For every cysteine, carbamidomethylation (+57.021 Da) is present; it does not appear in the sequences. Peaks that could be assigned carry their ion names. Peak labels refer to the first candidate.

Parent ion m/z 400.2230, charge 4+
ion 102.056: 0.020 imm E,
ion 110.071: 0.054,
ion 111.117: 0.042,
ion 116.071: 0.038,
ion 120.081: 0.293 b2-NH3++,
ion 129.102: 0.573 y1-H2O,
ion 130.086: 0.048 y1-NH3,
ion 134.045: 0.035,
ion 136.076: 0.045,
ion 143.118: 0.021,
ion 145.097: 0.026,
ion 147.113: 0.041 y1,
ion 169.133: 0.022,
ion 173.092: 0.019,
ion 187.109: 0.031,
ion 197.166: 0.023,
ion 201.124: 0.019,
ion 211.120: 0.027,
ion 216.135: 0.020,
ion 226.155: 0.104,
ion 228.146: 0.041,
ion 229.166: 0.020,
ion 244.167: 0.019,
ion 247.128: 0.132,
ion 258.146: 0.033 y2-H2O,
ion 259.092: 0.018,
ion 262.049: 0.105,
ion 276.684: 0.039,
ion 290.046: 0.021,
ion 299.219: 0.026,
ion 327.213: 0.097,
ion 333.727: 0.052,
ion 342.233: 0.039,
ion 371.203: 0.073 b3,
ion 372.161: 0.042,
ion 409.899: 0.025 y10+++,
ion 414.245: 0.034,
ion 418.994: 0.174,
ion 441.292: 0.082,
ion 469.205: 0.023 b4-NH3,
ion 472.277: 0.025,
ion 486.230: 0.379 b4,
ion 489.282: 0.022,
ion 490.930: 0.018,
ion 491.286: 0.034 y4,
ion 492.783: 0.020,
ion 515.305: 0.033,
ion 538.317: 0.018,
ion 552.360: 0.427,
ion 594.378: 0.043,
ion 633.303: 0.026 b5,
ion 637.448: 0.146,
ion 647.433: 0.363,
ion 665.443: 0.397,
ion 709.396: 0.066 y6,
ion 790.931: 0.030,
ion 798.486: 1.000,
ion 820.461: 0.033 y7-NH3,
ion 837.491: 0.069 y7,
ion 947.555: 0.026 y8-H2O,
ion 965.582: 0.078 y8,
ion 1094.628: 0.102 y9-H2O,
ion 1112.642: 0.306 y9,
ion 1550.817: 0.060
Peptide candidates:
1. RVDDFKKAFSKEK (confident, 99%)
Modified residues: none; Chemical formula: C72H116N20O21; Mass error: +0.3 ppm; Matched intensity: 36%; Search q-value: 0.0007; Neutral mass: 1596.863 Da

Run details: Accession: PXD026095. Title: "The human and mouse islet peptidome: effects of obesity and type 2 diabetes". Species in the dataset: Homo sapiens and Mus musculus. The experiment did not involve protease digestion of the sample. Instrument = Q Exactive.